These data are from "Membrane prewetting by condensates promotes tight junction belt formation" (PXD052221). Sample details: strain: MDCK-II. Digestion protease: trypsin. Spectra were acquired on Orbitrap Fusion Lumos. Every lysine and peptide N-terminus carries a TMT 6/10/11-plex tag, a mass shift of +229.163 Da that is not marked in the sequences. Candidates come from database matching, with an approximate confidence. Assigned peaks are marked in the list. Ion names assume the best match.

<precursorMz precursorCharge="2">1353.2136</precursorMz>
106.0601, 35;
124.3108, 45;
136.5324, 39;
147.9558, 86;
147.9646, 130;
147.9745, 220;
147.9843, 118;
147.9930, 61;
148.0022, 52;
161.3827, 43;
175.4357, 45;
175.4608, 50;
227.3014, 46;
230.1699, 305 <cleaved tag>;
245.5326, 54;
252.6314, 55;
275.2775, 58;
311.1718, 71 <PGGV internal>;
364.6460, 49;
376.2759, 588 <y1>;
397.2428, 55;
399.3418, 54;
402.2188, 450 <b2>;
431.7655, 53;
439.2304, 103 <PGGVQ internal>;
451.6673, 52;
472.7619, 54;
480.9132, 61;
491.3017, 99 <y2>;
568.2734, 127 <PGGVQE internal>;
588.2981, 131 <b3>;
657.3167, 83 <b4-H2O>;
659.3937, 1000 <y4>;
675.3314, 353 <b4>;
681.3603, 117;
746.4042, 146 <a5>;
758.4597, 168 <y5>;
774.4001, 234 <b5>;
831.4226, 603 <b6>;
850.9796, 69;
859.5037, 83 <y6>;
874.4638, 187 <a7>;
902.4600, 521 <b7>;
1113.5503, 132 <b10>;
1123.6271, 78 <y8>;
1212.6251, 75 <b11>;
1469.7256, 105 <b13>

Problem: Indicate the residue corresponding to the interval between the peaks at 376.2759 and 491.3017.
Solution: The difference is 115.0258, which corresponds to aspartate (D), residue mass 115.0269.

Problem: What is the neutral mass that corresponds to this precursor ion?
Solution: Multiplying (m/z − 1.00728) by 2 gives a neutral mass of 2704.413 Da.

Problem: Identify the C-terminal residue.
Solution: K = lysine.

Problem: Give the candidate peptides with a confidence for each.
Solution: {"GDWSVGAPGGVQEITYTVPADK": "99%"}

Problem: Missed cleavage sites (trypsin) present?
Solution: There are none.

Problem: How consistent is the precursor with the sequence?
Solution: The mass error is +0.5 ppm, as the calculated m/z is 1353.2130.

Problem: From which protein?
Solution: Far upstream element binding protein 3 (FUBP3, A0A8C0N646), residues 309 to 330.

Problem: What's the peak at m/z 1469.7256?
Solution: m/z 1469.7256: b13, the first 13 residues (GDWSVGAPGGVQE), charge 1+.